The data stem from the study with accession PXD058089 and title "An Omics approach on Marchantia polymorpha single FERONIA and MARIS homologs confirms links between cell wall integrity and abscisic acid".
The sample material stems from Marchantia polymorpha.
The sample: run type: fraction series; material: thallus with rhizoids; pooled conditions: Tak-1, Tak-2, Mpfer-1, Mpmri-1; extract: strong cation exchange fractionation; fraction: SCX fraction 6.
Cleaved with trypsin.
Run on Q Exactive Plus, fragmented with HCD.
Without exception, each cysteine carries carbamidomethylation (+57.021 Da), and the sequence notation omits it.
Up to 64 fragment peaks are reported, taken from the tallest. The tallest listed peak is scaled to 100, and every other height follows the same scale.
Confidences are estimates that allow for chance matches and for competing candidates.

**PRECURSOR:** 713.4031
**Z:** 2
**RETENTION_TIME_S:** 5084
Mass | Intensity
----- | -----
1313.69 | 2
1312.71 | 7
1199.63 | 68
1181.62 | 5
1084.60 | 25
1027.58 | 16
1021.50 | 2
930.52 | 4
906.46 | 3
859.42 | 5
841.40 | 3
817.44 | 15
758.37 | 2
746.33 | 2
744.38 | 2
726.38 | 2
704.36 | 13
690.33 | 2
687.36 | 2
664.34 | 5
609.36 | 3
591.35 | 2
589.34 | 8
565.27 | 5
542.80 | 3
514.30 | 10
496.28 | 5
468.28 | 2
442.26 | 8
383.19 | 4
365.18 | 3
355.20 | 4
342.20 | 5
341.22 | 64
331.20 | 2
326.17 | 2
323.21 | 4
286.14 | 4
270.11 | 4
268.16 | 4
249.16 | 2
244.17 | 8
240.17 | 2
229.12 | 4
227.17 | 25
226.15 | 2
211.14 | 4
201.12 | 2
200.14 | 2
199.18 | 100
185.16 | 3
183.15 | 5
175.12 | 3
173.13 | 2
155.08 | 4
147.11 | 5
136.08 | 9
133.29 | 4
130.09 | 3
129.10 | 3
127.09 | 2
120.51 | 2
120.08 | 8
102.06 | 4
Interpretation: IIDGPIIDFTPPK
Chance of being right: 0.99
Lower-ranked matches: none in contention
Calculated mass: 1424.7915 Da | Precursor neutral mass: 1424.792 Da
Peaks accounted for: imm. F at 120.08; internal-GP-CO at 127.09; y1-H2O at 129.10; y1-NH3 at 130.09; y1 at 147.11; internal-GP at 155.08; internal-PI-CO at 183.15; a2 at 199.18; internal-ID-CO at 201.12; internal-PI at 211.14; y2-H2O at 226.15; b2 at 227.17; internal-ID at 229.12; y2 at 244.17; internal-GPI at 268.16; internal-DGP at 270.11; internal-IDG at 286.14; y3-H2O at 323.21; y3 at 341.22; b3 at 342.20; internal-IDGP at 383.19; y4 at 442.26; a5 at 468.28; b5 at 496.28; y9++ at 514.30; y10++ at 542.80; y5 at 589.34; b6-H2O at 591.35; b6 at 609.36; internal-PIIDFT at 687.36; y6 at 704.36; y7 at 817.44; y8 at 930.52; y9 at 1027.58; y10 at 1084.60; y11-H2O at 1181.62; y11 at 1199.63; y12 at 1312.71